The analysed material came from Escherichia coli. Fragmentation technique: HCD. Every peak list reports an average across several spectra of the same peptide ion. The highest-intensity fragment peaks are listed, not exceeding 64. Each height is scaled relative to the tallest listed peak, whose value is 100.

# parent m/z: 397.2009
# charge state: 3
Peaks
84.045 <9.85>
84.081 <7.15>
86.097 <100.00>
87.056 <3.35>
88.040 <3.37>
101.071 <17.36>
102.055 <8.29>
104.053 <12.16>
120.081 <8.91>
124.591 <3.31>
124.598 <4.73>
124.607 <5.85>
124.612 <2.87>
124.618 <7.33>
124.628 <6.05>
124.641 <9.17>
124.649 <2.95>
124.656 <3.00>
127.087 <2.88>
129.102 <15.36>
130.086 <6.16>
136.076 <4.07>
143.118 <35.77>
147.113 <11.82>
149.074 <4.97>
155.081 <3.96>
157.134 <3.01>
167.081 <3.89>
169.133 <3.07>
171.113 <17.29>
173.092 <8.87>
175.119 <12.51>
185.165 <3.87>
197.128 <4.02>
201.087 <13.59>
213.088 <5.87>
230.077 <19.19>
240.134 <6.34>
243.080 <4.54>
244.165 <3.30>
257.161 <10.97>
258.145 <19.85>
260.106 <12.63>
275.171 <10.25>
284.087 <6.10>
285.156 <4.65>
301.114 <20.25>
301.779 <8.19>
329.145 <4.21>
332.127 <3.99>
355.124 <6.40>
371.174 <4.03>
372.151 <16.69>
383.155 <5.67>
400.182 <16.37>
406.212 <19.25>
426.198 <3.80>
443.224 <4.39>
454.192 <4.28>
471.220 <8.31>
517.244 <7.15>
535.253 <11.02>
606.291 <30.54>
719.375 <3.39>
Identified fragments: 84.045 Imm-E-H2O, 84.081 Imm-K-NH3, 86.097 Imm-L/I, 87.056 Imm-N, 88.040 Imm-D, 101.071 Imm-Q, 102.055 Imm-E, 104.053 Imm-M, 129.102 y1-H2O, 130.086 y1-NH3, 143.118 a2, 147.113 y1, 171.113 b2, 173.092 int(AE-CO), 201.087 int(AE), 230.077 int(ND), 257.161 a3, 258.145 y2-NH3, 260.106 int(MQ), 275.171 y2, 285.156 b3, 301.114 int(NDA), 329.145 int(VND), 332.127 int(AEM), 383.155 b4-NH3, 400.182 b4, 406.212 y3, 443.224 a5, 454.192 b5-NH3, 471.220 b5, 517.244 y4-H2O, 535.253 y4, 606.291 y5, 719.375 y6
Call: AVNDAIAEMQK 99%
Molecular formula: C49H84N14O18S
Backbone bonds with an ion: 9 of 10
From protein: L-cystine-binding protein TcyJ (tcyJ, P0AEM9)
Location: 238-248
Organism: Escherichia coli